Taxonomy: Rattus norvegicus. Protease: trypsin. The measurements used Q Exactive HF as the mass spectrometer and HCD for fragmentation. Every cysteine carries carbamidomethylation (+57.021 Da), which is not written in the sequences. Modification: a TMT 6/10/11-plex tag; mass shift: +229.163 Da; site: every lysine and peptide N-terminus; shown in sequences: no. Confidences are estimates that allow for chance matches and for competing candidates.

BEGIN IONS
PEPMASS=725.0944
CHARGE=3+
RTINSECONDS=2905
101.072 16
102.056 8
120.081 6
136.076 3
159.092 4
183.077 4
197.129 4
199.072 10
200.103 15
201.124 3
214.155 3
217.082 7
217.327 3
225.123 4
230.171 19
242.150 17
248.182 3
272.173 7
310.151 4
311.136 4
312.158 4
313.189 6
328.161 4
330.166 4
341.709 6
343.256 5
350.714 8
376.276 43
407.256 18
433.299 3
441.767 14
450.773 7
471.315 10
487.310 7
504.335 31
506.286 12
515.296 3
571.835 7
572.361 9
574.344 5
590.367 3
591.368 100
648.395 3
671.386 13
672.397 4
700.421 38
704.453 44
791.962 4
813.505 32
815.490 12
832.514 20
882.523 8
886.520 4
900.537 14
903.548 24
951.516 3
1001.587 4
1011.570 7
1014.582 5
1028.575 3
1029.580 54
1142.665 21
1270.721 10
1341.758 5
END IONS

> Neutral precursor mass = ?
2172.261 Da, where the mass equals 3 times (m/z − 1.00728).

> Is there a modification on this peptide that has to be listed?
Modifications to report: none.

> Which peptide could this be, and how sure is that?
LQTQLSELQAQLSQK
ID confidence: 99%

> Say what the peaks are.
imm(Q) (101.072); imm(E) (102.056); internal SE-H2O (199.072); internal QA (200.103); internal LS (201.124); internal QL-CO (214.155); internal SE (217.082); intact tag (230.171); internal QL (242.150); internal LSE-H2O (312.158); internal LQA (313.189); internal QAQ (328.161); internal LSE (330.166); b1 (343.256); y1 (376.276); b2 (471.315); y2-NH3 (487.310); y2 (504.335); b3 (572.361); y3-NH3 (574.344); y3 (591.368); b4 (700.421); y4 (704.453); b5 (813.505); y5-NH3 (815.490); y5 (832.514); b6-H2O (882.523); y6-NH3 (886.520); b6 (900.537); y6 (903.548); a7 (1001.587); b7-H2O (1011.570); y7-NH3 (1014.582); b7 (1029.580); b8 (1142.665); b9 (1270.721); b10 (1341.758)

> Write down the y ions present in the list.
y1, y2, y3, y4, y5 and y6.

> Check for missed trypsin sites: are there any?
The peptide contains none.

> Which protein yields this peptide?
Nuclear mitotic apparatus protein 1 (Numa1, F1LW91), residues 1583 to 1597.